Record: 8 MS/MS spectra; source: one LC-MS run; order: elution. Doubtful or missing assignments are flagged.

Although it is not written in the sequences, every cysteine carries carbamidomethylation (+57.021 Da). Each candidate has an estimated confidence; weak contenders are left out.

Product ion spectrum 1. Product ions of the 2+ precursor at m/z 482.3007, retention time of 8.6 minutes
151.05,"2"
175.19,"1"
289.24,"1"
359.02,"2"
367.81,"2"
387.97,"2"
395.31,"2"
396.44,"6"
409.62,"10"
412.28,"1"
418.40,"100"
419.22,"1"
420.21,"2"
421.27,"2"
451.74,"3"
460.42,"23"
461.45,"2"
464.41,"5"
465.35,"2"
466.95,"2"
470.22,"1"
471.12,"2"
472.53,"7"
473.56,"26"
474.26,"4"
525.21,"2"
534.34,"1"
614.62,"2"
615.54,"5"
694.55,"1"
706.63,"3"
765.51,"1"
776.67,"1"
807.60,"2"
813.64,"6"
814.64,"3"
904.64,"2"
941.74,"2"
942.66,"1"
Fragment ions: no assignments
ID: unknown

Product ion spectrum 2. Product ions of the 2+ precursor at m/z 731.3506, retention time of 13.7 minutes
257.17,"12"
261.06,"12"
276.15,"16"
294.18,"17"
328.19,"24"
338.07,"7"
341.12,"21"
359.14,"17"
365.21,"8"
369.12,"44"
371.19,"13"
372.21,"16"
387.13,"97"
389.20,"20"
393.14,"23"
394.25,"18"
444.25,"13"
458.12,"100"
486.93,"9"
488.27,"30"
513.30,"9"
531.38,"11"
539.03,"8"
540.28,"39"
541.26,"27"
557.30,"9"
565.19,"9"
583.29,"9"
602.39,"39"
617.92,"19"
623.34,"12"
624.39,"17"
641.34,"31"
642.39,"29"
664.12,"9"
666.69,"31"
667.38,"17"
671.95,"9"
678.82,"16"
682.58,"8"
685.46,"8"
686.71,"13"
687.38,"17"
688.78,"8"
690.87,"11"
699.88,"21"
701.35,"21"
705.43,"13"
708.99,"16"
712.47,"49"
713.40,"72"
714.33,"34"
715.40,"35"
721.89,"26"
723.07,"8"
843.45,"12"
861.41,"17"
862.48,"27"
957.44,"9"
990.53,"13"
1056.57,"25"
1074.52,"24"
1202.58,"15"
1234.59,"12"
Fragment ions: no assignments
ID: none found

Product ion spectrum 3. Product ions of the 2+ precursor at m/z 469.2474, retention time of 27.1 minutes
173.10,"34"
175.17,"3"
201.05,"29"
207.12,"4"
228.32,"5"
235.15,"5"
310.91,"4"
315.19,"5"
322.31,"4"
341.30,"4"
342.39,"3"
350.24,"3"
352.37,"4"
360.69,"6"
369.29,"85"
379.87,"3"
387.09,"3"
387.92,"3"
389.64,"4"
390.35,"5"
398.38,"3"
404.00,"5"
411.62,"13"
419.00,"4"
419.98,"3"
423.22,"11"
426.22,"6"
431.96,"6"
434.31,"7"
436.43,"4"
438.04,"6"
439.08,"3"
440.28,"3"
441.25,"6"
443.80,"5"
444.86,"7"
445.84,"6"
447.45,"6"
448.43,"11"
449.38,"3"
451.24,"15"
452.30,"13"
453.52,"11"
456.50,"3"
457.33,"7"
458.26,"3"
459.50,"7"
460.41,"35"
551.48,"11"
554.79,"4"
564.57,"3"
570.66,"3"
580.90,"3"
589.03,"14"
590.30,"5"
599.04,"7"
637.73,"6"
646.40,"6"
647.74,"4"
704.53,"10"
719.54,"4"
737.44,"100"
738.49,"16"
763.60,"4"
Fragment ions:
175.17,y1
322.31,y2
423.22,y3
551.48,y4
737.44,y5
201.05,b2
387.09,b3
173.10,a2
369.29,y5 2+ or b3-H2O
460.41,prec-H2O 2+
738.49,y5 isotope
ID: TVWQTFR
Reliability: 0.85

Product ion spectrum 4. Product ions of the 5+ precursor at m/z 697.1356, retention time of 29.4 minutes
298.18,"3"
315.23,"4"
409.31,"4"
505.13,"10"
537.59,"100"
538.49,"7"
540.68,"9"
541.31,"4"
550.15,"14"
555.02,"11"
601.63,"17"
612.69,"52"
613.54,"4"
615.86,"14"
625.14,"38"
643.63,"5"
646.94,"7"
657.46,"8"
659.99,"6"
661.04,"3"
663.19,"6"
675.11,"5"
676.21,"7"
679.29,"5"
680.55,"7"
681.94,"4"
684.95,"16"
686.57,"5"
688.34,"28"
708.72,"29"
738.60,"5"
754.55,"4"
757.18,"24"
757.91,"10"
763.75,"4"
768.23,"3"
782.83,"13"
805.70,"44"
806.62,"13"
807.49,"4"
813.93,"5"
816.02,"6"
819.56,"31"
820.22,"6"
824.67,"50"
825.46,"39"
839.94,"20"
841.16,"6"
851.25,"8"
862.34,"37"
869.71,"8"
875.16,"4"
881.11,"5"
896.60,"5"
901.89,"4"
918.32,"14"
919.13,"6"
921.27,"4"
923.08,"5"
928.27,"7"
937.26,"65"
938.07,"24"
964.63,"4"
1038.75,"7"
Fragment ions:
409.31,y3
708.72,y12 2+
757.18,y13 2+
805.70,y14 2+
918.32,y17 2+
612.69,y17 3+
688.34,y19 3+
824.67,b15 2+
601.63,b17 3+
937.26,b18 2+
625.14,b18 3+
ID: GDTRGDTVDNDHHNLPGAPPPGMFLRPAHSFR
Reliability: 0.90

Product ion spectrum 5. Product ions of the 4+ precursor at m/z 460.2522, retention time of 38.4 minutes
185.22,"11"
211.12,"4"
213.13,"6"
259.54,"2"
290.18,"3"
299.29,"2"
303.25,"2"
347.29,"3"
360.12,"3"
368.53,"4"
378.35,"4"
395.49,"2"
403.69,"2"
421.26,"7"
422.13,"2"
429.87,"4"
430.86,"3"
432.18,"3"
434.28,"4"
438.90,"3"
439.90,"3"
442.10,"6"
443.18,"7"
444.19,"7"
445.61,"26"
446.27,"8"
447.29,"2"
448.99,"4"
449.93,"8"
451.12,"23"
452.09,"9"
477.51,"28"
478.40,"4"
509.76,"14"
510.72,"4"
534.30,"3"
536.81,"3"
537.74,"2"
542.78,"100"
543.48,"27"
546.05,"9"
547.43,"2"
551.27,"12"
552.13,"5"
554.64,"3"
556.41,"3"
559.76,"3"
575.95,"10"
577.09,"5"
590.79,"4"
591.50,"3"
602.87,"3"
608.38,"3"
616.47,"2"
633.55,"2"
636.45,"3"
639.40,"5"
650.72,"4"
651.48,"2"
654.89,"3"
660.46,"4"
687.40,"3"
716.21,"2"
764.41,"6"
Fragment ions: no assignments
ID: unknown

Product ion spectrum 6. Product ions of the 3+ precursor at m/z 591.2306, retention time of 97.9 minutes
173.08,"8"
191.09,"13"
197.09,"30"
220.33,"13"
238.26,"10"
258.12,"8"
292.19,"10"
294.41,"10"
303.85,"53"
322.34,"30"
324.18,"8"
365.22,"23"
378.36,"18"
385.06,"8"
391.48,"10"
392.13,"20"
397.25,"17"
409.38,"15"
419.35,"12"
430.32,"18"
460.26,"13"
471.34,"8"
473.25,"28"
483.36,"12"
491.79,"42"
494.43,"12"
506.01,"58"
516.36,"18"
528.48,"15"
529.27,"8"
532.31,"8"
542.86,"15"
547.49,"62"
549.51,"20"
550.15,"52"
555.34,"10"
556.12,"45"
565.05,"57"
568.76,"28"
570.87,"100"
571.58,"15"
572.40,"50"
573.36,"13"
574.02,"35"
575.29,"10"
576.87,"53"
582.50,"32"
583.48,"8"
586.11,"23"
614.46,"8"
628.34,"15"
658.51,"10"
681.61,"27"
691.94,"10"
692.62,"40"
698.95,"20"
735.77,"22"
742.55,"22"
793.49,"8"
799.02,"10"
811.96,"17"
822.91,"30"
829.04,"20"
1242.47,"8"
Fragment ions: no assignments
ID: none found

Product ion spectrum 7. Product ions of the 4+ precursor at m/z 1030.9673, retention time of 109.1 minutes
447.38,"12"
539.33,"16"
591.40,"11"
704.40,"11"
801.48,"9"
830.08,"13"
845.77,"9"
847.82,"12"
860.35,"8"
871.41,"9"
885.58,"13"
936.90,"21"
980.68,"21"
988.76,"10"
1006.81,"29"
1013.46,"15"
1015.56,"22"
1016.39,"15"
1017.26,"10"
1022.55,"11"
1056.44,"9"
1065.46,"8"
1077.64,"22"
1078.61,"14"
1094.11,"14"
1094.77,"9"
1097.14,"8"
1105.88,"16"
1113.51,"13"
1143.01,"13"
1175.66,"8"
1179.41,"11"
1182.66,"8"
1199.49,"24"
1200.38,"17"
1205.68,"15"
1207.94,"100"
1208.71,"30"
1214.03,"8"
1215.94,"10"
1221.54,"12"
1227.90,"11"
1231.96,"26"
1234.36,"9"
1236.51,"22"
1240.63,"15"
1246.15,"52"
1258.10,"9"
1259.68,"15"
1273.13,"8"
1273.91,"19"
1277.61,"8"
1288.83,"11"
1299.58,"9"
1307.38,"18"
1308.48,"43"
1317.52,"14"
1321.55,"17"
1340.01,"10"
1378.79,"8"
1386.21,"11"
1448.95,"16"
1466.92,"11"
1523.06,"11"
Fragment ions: no assignments
ID: none found

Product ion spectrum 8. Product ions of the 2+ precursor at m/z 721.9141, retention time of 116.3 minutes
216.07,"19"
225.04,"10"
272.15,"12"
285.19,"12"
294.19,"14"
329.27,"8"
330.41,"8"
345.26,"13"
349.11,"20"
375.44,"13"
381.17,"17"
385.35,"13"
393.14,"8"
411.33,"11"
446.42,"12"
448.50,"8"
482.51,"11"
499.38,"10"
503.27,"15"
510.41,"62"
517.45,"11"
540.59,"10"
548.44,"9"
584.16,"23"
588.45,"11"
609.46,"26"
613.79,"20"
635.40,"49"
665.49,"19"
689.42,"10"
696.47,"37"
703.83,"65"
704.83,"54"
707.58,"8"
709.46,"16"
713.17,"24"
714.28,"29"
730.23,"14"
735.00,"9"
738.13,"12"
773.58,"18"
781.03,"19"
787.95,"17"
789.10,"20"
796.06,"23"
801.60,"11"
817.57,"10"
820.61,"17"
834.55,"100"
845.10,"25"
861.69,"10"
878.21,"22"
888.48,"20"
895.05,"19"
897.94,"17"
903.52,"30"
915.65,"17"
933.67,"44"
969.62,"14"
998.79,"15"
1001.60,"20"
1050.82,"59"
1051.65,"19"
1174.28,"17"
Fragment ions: no assignments
ID: unassigned

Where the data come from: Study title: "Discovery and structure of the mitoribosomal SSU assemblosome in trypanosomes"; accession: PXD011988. The biological source of the sample is Trypanosoma brucei brucei TREU927. Reduction (TCEP), alkylation (iodoacetamide), Lys-C and trypsin digestion, Sep-Pak tC18 cleanup; LC-MS/MS on LTQ Orbitrap Elite, 120,000 resolution MS1, ion trap fragmentation. Sample details: strain: TREU927; material: affinity-purified mitoribosomal small subunit assembly intermediate. For digestion, trypsin was used. Data were collected on LTQ Orbitrap Elite. Fragment tolerance: 0.5 m/z.